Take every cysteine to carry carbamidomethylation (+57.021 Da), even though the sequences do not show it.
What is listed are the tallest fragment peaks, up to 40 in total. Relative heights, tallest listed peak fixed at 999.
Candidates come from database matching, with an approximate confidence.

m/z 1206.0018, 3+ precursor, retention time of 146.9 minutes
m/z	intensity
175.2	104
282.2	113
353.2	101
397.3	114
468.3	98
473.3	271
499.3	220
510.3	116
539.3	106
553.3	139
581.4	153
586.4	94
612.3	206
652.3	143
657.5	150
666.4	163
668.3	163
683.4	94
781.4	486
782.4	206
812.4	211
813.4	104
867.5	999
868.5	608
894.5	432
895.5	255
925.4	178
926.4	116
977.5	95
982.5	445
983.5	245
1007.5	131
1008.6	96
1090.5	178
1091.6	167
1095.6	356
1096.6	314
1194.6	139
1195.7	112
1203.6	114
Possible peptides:
  IDPALAAEILTLPSANEIAELFEVIDPIAIAQVR [90%]
Modified residues: none | Theoretical neutral mass: 3614.9811 Da | Precursor mass error: +0.7 ppm | Share of listed intensity explained: 74% | Bond coverage: 15 of 33 | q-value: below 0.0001
Marked peaks: 175.2 (y1) | 397.3 (b4) | 473.3 (y4) | 510.3 (b5) | 553.3 (a6) | 581.4 (b6) | 586.4 (y5) | 652.3 (b7) | 657.5 (y6) | 781.4 (b8) | 782.4 (b8 isotope) | 867.5 (y8) | 868.5 (y8 isotope) | 894.5 (b9) | 895.5 (b9 isotope) | 982.5 (y9) | 983.5 (y9 isotope) | 1007.5 (b10) | 1008.6 (b10 isotope) | 1090.5 (b11-H2O) | 1095.6 (y10) | 1096.6 (y10 isotope) | 1194.6 (y11) | 1195.7 (y11 isotope)

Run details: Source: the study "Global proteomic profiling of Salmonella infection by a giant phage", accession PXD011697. The sample analysed here came from Salmonella phage SPN3US. Experimental condition: material: cells; medium: M9CA medium with glucose. Peptides were generated by digestion with trypsin. Instrument of acquisition: Orbitrap Fusion Lumos. Fragments were measured at unit resolution, so match them within 0.5 m/z.